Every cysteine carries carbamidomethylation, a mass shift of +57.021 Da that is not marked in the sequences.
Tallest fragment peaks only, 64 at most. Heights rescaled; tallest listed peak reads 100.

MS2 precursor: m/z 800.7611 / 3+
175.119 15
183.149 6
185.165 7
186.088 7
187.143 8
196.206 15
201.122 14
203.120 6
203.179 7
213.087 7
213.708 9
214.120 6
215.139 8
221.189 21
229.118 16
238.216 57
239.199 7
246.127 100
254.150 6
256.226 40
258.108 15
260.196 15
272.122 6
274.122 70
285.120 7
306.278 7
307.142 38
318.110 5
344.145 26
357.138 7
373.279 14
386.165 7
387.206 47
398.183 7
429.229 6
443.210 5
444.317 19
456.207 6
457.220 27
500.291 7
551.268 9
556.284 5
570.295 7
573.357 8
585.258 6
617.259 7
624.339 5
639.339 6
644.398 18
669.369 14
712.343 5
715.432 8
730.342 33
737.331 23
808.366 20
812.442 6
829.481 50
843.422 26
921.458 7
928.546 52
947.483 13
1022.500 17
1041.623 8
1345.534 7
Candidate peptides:
#1 CILIDDIVDSGGTLVNAAEALLK (0.99)
PTMs: only the fixed ones; Chemical formula: C104H178N26O36S; Calculated mass: 2399.2618 Da; Error: -0.1 ppm; Matched intensity: 55%; Cleavages seen: 14 of 22; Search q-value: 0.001; Protein match: Ribose-phosphate pyrophosphokinase (prs, N0BFL2); Protein positions: 213-235; Measured neutral mass: 2399.261 Da
Matched peaks:
mz,ion
260.20,y(2)
373.28,y(3)
187.14,y(3)(2+)
444.32,y(4)
573.36,y(5)
644.40,y(6)
715.43,y(7)
829.48,y(8)
928.55,y(9)
1041.62,y(10)
274.12,b(2)
387.21,b(3)
500.29,b(4)
730.34,b(6)
843.42,b(7)
812.44,y(8)-NH3
712.34,b(6)-H2O
246.13,a(2)
186.09,int NA
201.12,int ID-CO
214.12,int VN
215.14,int TL
229.12,int ID
272.12,int AAE
344.15,int IDD
386.17,int NAAE
443.21,int DDIV

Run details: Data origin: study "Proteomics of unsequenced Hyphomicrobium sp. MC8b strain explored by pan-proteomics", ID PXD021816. The sample was obtained from Hyphomicrobium sp. MC8b. Sample details: strain: MC8b; material: cells; medium: mineral minimal medium; time: exponential phase; genome: PRJEB40967. Digestion: trypsin. MS instrument: Q Exactive HF.